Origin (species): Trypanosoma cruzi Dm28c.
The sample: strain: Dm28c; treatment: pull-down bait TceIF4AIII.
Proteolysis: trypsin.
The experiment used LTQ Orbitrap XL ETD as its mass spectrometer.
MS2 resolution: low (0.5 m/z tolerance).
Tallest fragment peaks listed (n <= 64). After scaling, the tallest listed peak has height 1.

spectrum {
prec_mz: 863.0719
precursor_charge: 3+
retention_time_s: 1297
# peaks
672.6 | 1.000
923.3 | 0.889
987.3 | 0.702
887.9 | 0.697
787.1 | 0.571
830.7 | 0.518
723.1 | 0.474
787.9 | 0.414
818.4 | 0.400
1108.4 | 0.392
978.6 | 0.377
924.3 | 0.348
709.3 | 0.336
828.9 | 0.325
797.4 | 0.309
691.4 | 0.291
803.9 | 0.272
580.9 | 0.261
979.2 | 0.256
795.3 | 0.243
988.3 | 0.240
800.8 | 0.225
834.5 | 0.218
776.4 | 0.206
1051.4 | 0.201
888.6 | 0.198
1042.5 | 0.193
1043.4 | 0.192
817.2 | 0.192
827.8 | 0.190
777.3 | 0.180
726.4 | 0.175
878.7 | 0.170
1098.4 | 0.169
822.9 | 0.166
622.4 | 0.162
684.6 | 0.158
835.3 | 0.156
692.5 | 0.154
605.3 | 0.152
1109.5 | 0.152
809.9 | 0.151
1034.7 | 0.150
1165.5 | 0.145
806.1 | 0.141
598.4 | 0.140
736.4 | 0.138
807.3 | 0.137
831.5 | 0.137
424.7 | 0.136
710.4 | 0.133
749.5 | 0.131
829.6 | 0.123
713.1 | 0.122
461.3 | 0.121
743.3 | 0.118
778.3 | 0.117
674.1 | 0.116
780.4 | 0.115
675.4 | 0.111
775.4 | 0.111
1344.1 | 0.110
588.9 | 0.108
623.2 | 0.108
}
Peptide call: GSNNNQQANSGATPAQAEEKETNVK [99%]
Mods: none; Molecular formula: C102H167N35O44; Theoretical neutral mass: 2586.1906 Da; Cleavages seen: 11 of 24; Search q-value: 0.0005; Source protein: RNA-binding protein (TCDM_00524, V5BSB1); Position in protein: 396-420; Organism: Trypanosoma cruzi; Residues the ladder does not order: G1-N3, G11-A12, P14-E21, T22-K25
Labelled peaks:
461.3 → y4
672.6 → y12++
723.1 → y13++
743.3 → b7
787.1 → y15++
797.4 → b17-H2O++ or b8-NH3
830.7 → y16++
887.9 → y17++
923.3 → y18++
987.3 → y19++
1051.4 → y20++
1108.4 → y21++
1165.5 → y22++